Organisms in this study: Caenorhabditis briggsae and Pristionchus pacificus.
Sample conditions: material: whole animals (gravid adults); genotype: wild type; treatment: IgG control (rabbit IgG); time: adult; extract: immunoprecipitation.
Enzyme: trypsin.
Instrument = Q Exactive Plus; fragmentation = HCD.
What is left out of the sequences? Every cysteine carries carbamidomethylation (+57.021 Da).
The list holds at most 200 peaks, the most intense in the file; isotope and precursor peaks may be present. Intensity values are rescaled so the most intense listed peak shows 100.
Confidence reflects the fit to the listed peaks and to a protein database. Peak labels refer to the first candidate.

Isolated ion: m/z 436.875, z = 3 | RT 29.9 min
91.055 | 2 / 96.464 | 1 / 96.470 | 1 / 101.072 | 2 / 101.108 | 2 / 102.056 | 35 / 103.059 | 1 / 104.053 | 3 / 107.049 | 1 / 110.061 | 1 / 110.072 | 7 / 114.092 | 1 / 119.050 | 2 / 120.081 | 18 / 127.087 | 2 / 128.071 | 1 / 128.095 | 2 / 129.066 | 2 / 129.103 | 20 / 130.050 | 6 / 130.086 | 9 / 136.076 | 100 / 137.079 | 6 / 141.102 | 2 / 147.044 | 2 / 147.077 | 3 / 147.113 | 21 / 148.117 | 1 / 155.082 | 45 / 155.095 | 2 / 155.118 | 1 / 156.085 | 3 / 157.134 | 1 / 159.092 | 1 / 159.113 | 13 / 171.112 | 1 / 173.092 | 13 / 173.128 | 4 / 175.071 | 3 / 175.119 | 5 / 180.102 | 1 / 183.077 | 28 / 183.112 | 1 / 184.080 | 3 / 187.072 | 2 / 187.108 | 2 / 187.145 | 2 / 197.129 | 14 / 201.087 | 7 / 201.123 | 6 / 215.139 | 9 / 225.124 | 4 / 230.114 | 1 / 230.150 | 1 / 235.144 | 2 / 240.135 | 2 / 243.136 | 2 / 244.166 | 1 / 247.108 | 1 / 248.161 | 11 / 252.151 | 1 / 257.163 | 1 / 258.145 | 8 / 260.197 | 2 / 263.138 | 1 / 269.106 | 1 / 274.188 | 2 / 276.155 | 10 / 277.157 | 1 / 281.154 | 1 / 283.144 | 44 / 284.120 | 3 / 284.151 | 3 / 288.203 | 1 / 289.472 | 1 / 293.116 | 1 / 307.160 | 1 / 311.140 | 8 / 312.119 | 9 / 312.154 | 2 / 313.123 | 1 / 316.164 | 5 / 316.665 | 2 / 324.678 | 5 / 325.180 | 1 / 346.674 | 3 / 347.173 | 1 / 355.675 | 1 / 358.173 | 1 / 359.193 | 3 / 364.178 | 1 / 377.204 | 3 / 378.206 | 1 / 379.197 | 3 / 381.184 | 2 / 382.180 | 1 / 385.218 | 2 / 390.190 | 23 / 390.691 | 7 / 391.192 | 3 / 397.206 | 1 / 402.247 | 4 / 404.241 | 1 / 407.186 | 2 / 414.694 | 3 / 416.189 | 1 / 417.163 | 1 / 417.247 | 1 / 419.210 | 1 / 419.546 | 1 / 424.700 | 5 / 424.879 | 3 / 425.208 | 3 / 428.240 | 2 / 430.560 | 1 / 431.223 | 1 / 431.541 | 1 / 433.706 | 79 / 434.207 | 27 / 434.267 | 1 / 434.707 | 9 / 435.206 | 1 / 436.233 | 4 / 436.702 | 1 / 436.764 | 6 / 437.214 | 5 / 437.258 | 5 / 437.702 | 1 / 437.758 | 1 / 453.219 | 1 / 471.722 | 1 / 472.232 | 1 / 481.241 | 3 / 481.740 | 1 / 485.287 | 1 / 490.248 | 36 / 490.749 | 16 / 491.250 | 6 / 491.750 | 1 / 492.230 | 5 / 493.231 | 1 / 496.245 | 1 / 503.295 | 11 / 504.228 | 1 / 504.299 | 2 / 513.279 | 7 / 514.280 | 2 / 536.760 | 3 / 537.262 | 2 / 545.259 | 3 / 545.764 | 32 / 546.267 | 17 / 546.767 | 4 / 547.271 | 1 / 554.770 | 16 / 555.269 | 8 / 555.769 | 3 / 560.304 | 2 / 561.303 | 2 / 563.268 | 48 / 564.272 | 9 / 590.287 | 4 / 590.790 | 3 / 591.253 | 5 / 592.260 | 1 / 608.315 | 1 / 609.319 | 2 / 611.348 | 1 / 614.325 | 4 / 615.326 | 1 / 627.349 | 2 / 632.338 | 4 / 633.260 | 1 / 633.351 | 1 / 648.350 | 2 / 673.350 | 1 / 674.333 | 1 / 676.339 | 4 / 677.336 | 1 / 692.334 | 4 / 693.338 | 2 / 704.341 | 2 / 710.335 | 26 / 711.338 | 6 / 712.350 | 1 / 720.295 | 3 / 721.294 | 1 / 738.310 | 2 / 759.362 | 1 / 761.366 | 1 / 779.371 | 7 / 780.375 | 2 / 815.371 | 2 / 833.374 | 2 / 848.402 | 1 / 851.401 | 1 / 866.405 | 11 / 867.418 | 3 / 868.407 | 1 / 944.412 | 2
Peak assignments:
- 147.113: y1+
- 276.155: y2+
- 561.303: y4+
- 281.154: y4++
- 692.334: y5+
- 346.674: y5++
- 779.371: y6+
- 390.190: y6++
- 866.405: y7+
- 433.706: y7++
- 490.248: y8++
- 554.770: y9++
- 590.287: y10++
- 201.087: b2+
- 129.103: y1-H2O+
- 130.086: y1-NH3+
- 258.145: y2-H2O+
- 674.333: y5-H2O+
- 761.366: y6-H2O+
- 381.184: y6-H2O++
- 848.402: y7-H2O+
- 424.700: y7-H2O++
- 481.241: y8-H2O++
- 545.764: y9-H2O++
- 183.077: b2-H2O+
- 312.119: b3-H2O+
- 425.208: b4-H2O+
- 102.056: a1+
- 173.092: a2+
- 147.077: internal SS-CO
- 173.128: internal LS-CO
- 175.071: internal SS
- 183.112: internal LS-H2O
- 201.123: internal LS
- 215.139: internal EL-CO
- 225.124: internal EL-H2O
- 243.136: internal EL
- 504.228: internal SMRE
- 101.108: immonium K
- 104.053: immonium M
- 103.059: a1+ isotope
- 148.117: y1+ isotope
- 184.080: b2-H2O+ isotope
- 277.157: y2+ isotope
- 313.123: b3-H2O+ isotope
- 347.173: y5++ isotope
- 390.691: y6++ isotope
- 391.192: y6++ 2nd isotope
- 434.207: y7++ isotope
- 434.707: y7++ 2nd isotope
- 435.206: y7++ 3rd isotope
- 481.740: y8-H2O++ isotope
- 490.749: y8++ isotope
- 491.250: y8++ 2nd isotope
- 491.750: y8++ 3rd isotope
- 546.267: y9-H2O++ isotope
- 546.767: y9-H2O++ 2nd isotope
- 547.271: y9-H2O++ 3rd isotope
- 555.269: y9++ isotope
- 555.769: y9++ 2nd isotope
- 590.790: y10++ isotope
- 693.338: y5+ isotope
- 780.375: y6+ isotope
Assignment: EAELSSMREEK (99%)
Modifications: none
Share of listed intensity explained: 47%
Bonds covered: 9 of 10
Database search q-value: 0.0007
Source protein: Lam-2 (WBGene00276112, A0A2A6CR85)
Measured neutral mass: 1307.603 Da
Stretches of unproven order: R8-E9